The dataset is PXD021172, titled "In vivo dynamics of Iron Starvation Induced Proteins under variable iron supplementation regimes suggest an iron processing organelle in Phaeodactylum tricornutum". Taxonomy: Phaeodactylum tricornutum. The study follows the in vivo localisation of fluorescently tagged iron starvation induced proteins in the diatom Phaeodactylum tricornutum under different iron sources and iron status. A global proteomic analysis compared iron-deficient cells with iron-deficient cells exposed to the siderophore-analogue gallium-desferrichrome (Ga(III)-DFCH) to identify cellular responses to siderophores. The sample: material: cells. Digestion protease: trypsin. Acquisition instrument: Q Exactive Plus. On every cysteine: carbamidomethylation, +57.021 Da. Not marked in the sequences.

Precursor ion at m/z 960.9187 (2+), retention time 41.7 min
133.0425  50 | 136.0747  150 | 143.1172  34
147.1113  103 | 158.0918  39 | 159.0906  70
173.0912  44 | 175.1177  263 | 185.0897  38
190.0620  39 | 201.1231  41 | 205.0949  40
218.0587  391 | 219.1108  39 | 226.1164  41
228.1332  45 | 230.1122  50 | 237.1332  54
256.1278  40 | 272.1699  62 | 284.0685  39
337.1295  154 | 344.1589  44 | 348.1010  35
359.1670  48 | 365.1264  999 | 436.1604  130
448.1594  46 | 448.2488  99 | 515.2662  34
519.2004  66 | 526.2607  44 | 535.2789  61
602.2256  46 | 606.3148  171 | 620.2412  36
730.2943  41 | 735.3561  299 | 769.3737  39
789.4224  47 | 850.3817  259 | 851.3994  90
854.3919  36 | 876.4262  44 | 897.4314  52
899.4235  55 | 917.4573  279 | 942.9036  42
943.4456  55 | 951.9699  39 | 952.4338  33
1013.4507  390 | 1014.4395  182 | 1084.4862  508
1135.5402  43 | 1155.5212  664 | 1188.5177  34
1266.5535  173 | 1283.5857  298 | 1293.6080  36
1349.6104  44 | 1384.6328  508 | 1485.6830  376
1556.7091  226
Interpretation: CGFATTQAAYDEASSSVR (confidence 90%)
Modifications: only the fixed ones | Chemical formula: C79H121N23O31S | Matched intensity: 76% | Bonds covered: 14 of 17 | Protein match: GST C-terminal domain-containing protein (PTTT1_LOCUS8794, A0A8J9X1F6) | Protein positions: 270-287 | Taxon: Phaeodactylum tricornutum | Observed mass: 1919.823 Da | Order taken from the database: C1-G2, S15-V17
Matched peaks: 175.12: y1; 448.25: y4; 535.28: y5; 606.31: y6; 735.36: y7; 850.38: y8; 1013.45: y9; 1084.49: y10; 1155.52: y11; 1283.59: y12; 1384.63: y13; 1485.68: y14; 1556.71: y15; 218.06: b2; 365.13: b3; 436.16: b4; 158.09: y1-NH3; 1266.55: y12-NH3; 519.20: b5-H2O; 620.24: b6-H2O; 133.04: a1; 190.06: a2; 337.13: a3; 173.09: internal-AT; 205.09: internal-GF; 219.11: internal-FA; 230.11: internal-TQ; 136.07: imm Y